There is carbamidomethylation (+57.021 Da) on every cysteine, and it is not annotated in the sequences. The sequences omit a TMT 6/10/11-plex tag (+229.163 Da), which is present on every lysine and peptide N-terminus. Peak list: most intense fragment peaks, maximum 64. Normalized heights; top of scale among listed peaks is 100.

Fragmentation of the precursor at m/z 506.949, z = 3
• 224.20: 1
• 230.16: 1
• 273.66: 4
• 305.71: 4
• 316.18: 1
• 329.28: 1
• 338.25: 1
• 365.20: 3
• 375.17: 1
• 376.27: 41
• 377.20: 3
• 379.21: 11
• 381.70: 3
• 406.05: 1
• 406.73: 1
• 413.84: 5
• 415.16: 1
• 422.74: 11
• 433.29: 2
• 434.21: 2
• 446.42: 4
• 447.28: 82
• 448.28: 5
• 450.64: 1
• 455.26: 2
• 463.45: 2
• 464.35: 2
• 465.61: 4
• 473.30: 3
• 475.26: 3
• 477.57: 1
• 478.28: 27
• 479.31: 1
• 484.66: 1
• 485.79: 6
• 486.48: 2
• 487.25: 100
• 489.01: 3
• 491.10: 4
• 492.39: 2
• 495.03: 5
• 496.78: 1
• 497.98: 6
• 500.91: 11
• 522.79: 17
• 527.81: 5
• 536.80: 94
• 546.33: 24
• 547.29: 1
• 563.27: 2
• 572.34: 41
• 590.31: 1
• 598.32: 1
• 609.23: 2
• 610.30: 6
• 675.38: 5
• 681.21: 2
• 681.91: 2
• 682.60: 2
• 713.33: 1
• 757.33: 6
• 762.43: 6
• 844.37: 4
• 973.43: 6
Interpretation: HNEFSEVAK (99%)
Modified residues: only the fixed ones; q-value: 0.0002; Source protein: F-box only protein 5 (FBXO5, Q9UKT4); Organism: Homo sapiens; Residues whose order the peaks leave open: H1-E3
Ions assigned: 376.27 [y1] | 447.28 [y2] | 546.33 [y3] | 273.66 [y3++] | 675.38 [y4] | 762.43 [y5] | 381.70 [y5++] | 610.30 [b3] | 305.71 [b3++] | 757.33 [b4] | 379.21 [b4++] | 844.37 [b5] | 422.74 [b5++] | 973.43 [b6] | 487.25 [b6++] | 536.80 [b7++] | 572.34 [b8++] | 478.28 [b6-H2O++] | 527.81 [b7-H2O++] | 500.91 [p-H2O+++] | 377.20 [y1 isotope] | 448.28 [y2 isotope] | 547.29 [y3 isotope]

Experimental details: The biological source of the sample is Homo sapiens. Conditions of this sample: run type: fraction series; strain: Jurkat; material: cells; health: T-cell acute lymphoblastic leukemia cell line; time: 4 hours; tmt channels: vehicle (DMSO) x3, ALV1 1 µM, ALV2 1 µM; fraction: 5. Protease for the digest: trypsin. How were the spectra acquired? On Orbitrap Fusion Lumos, using CID. Expect fragment mass errors of up to 0.5 m/z.